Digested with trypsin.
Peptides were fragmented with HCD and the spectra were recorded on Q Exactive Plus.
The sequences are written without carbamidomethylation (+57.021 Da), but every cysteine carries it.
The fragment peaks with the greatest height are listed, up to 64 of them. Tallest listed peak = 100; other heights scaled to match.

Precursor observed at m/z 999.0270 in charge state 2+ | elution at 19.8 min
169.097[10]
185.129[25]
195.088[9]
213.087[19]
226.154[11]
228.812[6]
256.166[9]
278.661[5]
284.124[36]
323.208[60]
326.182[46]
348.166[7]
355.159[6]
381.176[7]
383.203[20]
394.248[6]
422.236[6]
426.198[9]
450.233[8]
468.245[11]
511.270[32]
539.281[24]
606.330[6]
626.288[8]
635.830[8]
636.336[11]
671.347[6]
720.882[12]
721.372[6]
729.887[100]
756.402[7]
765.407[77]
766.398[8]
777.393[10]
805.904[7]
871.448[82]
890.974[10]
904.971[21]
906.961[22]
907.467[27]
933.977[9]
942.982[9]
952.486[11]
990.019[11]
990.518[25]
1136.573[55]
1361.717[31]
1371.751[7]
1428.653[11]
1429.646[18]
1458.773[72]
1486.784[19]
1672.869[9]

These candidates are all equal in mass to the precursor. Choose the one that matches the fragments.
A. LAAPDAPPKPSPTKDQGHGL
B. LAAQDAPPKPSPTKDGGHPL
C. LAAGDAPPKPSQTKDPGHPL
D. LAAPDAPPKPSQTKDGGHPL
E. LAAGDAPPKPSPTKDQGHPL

A
b and y ions matched to peaks: 20 for A, 4 for B, 4 for C, 13 for D and 4 for E.

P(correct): 99%
Peak labels:
- 326.18: y3
- 383.20: y4
- 511.27: y5
- 626.29: y6
- 952.49: y9
- 1136.57: y11
- 1361.72: y13
- 1458.77: y14
- 729.89: y14^2
- 765.41: y15^2
- 871.45: y17^2
- 906.96: y18^2
- 185.13: b2
- 256.17: b3
- 468.25: b5
- 539.28: b6
- 636.34: b7
- 1371.75: b14
- 1486.78: b15
- 904.97: b18^2
- 720.88: y14-18^2
- 721.37: y14-17^2
- 756.40: y15-18^2
- 933.98: y19-17^2
- 450.23: b5-18
- 990.02: p-18^2
- 990.52: p-17^2
- 169.10: int. AP
- 195.09: int. GH
- 213.09: int. PD
- 226.15: int. PK
- 284.12: int. APD
- 323.21: int. PPK
- 355.16: int. AAPD
- 381.18: int. PDAP
- 907.47: y18^2 M+1